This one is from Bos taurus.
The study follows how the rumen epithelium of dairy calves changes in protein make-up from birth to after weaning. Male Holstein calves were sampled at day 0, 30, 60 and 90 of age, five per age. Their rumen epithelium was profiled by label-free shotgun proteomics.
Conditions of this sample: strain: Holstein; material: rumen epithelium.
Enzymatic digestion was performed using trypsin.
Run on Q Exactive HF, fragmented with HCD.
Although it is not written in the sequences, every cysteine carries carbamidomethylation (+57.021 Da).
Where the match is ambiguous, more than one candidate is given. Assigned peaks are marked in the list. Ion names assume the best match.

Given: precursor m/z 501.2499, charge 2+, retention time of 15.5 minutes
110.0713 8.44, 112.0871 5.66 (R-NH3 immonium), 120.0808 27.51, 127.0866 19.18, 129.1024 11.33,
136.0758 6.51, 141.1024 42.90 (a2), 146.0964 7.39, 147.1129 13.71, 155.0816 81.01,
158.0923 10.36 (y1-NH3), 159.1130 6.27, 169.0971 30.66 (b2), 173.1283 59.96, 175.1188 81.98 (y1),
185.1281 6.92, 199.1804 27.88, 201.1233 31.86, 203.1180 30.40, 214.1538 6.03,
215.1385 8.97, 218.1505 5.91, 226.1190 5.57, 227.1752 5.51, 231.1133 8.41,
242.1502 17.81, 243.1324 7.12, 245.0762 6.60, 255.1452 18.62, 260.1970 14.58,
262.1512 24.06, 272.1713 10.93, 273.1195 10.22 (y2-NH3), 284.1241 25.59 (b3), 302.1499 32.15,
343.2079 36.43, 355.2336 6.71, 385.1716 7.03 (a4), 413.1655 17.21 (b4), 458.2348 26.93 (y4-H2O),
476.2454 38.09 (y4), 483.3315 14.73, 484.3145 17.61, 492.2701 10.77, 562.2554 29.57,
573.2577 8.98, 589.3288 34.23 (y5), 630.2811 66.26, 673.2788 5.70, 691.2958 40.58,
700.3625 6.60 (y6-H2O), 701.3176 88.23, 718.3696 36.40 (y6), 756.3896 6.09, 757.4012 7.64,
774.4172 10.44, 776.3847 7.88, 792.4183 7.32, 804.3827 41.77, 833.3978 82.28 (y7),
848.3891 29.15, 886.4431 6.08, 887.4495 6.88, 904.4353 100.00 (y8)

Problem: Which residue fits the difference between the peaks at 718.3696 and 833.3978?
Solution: The spacing comes out at 115.0282. That corresponds to aspartate (D), residue mass 115.0269.

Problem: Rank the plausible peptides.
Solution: PADEISVDR [99%]

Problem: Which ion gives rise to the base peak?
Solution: That's y8 at m/z 904.4353, in other words the last 8 residues (ADEISVDR), charge 1+.

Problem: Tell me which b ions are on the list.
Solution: b2, b3 and b4.

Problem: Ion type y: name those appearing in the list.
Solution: y1, y4, y5, y6, y7 and y8.